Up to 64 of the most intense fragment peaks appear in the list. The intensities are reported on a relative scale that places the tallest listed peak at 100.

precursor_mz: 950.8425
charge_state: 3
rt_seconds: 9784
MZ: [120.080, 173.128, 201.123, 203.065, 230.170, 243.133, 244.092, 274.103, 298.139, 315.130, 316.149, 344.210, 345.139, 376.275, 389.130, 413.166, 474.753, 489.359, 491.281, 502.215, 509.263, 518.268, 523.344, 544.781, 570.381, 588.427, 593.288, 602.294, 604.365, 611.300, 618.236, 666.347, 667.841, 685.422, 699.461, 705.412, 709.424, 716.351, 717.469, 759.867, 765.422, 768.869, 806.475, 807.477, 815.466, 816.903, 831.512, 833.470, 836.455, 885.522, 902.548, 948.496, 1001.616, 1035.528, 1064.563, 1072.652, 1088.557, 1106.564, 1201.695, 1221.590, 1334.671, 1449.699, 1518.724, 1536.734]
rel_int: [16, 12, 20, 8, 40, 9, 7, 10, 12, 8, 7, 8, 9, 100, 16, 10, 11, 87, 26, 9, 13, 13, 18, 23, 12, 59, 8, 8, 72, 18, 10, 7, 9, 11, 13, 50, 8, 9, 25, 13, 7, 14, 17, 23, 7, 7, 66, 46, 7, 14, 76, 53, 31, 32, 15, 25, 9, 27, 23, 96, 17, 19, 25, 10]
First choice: [+229.1629]-NFLTQDSADLDSIEAVANEVLK[+229.1629]
Confidence: firm, 99%
Other possibilities: none
Theoretical neutral mass: 2849.5064 Da
Matched intensity: 80%
Protein match: Laminin subunit beta 1 (LAMB1, A0ABI7X5Y1)
Residues: 1509-1530
Stretches of unproven order: none
Fragment matches: 376.275 [y1], 489.359 [y2], 588.427 [y3], 717.469 [y4], 831.512 [y5], 902.548 [y6], 1001.616 [y7], 1072.652 [y8], 1201.695 [y9], 815.466 [y13 2+], 344.210 [b1], 491.281 [b2], 604.365 [b3], 705.412 [b4], 833.470 [b5], 948.496 [b6], 1035.528 [b7], 1106.564 [b8], 1221.590 [b9], 1334.671 [b10], 1449.699 [b11], 1536.734 [b12], 699.461 [y4-H2O], 885.522 [y6-NH3], 1088.557 [b8-H2O], 1518.724 [b12-H2O], 173.128 [internal SI-CO], 201.123 [internal SI], 203.065 [internal DS], 243.133 [internal IE], 244.092 [internal QD], 274.103 [internal DSA], 298.139 [internal LDS-H2O], 315.130 [internal ANE], 316.149 [internal LDS], 345.139 [internal TQD], 389.130 [internal DSAD], 120.080 [immonium F], 230.170 [tag ion]

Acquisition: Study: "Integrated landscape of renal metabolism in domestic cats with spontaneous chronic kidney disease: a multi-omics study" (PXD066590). Sample species: Felis catus. The sample: material: kidney cortex. Digested with trypsin. What were the spectra measured on? Orbitrap Fusion Lumos.